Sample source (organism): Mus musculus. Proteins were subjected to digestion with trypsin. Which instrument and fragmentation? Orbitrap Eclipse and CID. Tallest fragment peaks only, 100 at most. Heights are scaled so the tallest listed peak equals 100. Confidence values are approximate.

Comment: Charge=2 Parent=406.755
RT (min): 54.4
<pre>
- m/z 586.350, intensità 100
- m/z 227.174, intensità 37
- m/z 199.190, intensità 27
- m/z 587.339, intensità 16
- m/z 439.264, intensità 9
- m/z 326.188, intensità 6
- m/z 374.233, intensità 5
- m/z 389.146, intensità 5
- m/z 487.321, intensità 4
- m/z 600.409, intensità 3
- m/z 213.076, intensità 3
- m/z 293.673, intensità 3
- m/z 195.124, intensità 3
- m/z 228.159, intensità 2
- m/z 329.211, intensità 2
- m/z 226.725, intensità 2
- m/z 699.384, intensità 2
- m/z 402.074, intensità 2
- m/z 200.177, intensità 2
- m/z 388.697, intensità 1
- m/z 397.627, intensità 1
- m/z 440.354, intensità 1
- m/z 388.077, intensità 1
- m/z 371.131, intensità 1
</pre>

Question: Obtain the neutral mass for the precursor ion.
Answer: 811.495 Da, i.e. (m/z − 1.00728) × 2.

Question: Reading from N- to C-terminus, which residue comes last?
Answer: Histidine (H)

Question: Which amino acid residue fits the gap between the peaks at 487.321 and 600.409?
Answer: Measured gap 113.088 versus residue mass 113.084: a match to leucine or isoleucine (L/I).

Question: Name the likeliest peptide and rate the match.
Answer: LLFILGH (confidence 0.95)

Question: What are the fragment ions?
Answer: 227.174 b2, 293.673 y5(2+), 326.188 y3, 374.233 b3, 439.264 y4, 487.321 b4, 586.350 y5, 600.409 b5